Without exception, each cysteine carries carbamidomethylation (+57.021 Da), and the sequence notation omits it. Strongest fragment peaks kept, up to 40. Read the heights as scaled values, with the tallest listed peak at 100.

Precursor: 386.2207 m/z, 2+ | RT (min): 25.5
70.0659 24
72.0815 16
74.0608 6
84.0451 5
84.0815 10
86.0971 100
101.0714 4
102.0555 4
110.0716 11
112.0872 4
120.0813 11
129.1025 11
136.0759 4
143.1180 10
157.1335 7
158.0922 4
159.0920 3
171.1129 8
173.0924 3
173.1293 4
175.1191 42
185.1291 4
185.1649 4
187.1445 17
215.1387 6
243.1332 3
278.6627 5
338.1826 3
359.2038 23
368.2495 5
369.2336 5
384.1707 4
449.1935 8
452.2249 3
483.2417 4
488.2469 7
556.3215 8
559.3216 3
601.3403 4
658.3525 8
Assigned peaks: 175.1191 is y1 | 359.2038 is y3 | 488.2469 is y4 | 658.3525 is y6 | 171.1129 is b2 | 158.0922 is y1-17 | 143.1180 is a2 | 215.1387 is int(LE-28) | 243.1332 is int(LE) | 70.0659 is immonium P | 84.0451 is immonium E-18 | 86.0971 is immonium L/I | 102.0555 is immonium E | 112.0872 is immonium R-17
Hits:
  LGLEPSR (99%)
Mods: none
Molecular formula: C33H58N10O11
Calculated mass: 770.4287 Da
Matched intensity: 60%
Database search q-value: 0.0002
Measured neutral mass: 770.427 Da

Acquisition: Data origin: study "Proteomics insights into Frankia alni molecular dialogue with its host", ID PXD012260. organism=Frankia alni ACN14a. Conditions of this sample: strain: ACN14a. The enzyme used for digestion was trypsin. Note that the instrument was Q Exactive.